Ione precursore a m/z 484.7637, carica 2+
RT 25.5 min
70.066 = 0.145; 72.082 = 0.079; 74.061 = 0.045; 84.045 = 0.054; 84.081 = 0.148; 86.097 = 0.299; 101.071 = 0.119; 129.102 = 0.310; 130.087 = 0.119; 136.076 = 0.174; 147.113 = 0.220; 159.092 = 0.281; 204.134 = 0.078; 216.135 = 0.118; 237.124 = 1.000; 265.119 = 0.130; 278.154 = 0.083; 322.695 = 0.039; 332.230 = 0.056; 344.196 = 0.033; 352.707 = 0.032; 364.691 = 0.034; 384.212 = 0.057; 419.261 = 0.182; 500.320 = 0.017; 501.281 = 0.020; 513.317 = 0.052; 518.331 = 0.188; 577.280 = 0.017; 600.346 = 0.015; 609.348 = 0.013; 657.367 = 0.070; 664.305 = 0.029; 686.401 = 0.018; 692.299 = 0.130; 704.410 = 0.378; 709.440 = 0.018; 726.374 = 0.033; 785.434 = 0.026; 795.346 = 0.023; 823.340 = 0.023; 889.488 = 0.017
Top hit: TYWVSKGK
Confidence in the match: very strong, 99%
Next best: n/a
Mods: none
Molecular formula: C46H69N11O12
Monoisotopic mass: 967.5127 Da
Error: +0.1 ppm
Bond coverage: 6 of 7
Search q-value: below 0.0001
Protein: Phenylalanine--tRNA ligase alpha subunit (Farsa, Q8C0C7)
Organism: Mus musculus
Neutral mass: 967.513 Da
Assigned peaks:
m/z 147.113: y1
m/z 204.134: y2
m/z 332.230: y3
m/z 419.261: y4
m/z 518.331: y5
m/z 704.410: y6
m/z 352.707: y6^2
m/z 265.119: b2
m/z 129.102: y1-18
m/z 130.087: y1-17
m/z 500.320: y5-18
m/z 686.401: y6-18
m/z 344.196: y6-17^2
m/z 74.061: a1
m/z 237.124: a2
m/z 216.135: SK internal
m/z 501.281: WVSK internal
m/z 72.082: imm V
m/z 84.081: imm K-17
m/z 136.076: imm Y
m/z 159.092: imm W

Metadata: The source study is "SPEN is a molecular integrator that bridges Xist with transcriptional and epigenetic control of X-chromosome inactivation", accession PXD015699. Sample organism: Mus musculus. Experimental condition: material: nuclear extract; extract: GFP-trap immunoprecipitate. Proteolytic enzyme: trypsin. MS/MS on Q Exactive HF-X, fragmentation by HCD.